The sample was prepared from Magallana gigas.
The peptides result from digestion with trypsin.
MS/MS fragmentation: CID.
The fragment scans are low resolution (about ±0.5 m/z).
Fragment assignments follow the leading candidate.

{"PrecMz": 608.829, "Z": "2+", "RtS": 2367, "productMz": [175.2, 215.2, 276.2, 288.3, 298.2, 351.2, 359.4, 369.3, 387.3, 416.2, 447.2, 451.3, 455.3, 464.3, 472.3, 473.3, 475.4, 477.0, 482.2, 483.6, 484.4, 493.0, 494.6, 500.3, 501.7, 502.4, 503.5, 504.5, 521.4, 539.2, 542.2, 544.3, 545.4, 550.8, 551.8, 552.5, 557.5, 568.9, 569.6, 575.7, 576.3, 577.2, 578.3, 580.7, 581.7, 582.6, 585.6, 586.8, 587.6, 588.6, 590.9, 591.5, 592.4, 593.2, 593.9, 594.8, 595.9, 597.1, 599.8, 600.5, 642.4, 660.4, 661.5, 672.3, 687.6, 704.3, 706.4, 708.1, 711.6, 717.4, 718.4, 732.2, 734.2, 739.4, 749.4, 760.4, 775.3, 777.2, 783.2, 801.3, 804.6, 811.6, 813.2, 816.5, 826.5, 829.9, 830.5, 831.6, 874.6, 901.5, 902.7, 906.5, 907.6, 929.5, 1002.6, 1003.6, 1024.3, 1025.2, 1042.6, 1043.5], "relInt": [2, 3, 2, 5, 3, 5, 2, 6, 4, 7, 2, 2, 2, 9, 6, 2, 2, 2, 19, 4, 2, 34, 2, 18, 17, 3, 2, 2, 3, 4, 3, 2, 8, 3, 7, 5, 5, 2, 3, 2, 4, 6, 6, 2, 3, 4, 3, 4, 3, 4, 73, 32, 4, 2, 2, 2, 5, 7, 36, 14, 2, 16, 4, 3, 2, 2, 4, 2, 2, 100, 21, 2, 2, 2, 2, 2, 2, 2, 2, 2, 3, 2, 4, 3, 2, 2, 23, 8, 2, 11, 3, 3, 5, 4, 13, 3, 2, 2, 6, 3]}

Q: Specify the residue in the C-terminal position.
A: That is arginine (R).

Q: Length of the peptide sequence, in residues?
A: The peptide has 11 residues.

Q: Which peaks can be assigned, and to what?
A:
mz,ion
175.2,y1
215.2,b2
298.2,b3-H2O
369.3,b4-H2O
387.3,b4
482.2,b5-H2O
493.0,y9-H2O++
500.3,b5
501.7,y9++
545.4,y4
557.5,b6
599.8,precursor-H2O++
660.4,y5
661.5,y5 13C
672.3,b7
717.4,y6
718.4,y6 13C
830.5,y7
831.6,y7 13C
901.5,y8
902.7,y8 13C
929.5,b9
1002.6,y9
1003.6,y9 13C
1042.6,b10
1043.5,b10 13C

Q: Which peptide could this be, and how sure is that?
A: {"LTTALGDEQIR": 0.99}

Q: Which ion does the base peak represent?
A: You are looking at y6 at m/z 717.4, which corresponds to the last 6 residues (GDEQIR), charge 1+.

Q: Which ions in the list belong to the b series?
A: b2, b4, b5, b6, b7, b9 and b10.

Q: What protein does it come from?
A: Dynein heavy chain 6, axonemal (CGI_10020015, K1QKN4), residues 2923 to 2933 (not unique: other genes encoding it, 3).